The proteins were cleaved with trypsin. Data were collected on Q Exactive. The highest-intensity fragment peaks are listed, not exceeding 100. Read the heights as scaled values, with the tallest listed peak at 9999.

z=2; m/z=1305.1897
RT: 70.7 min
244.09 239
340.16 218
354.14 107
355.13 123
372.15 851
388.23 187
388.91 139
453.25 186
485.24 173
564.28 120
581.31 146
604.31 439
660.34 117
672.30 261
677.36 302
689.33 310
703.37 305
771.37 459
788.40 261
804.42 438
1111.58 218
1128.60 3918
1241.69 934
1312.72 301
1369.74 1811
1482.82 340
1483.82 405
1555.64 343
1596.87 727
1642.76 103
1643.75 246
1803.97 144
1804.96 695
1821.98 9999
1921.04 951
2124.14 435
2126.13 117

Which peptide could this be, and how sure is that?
{"NEQIGFVPQNLGALPNLTVSENVR": "99%"}

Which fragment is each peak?
244.09 b2, 340.16 internal-PQN, 354.14 b3-H2O, 355.13 b3-NH3, 372.15 b3, 388.23 y3, 453.25 internal-PQNL, 485.24 b4, 581.31 internal-PQNLGA, 604.31 y5, 672.30 b6-NH3, 689.33 b6, 703.37 y6, 771.37 b7-NH3, 788.40 b7, 804.42 y7, 1111.58 y10-NH3, 1128.60 y10, 1241.69 y11, 1312.72 y12, 1369.74 y13, 1482.82 y14, 1483.82 y14 13C, 1596.87 y15, 1803.97 y17-H2O, 1804.96 y17-NH3, 1821.98 y17, 1921.04 y18

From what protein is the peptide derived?
ABC transporter, ATP-binding protein (TPHV1_40115, A0A0B7GYC8, Treponema phagedenis), residues 83 to 106; the same sequence is also encoded elsewhere (other genes: 1).

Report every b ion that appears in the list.
b2, b3, b4, b6 and b7.

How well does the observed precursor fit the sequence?
The calculated m/z is 1305.1877, so the error is +1.5 ppm.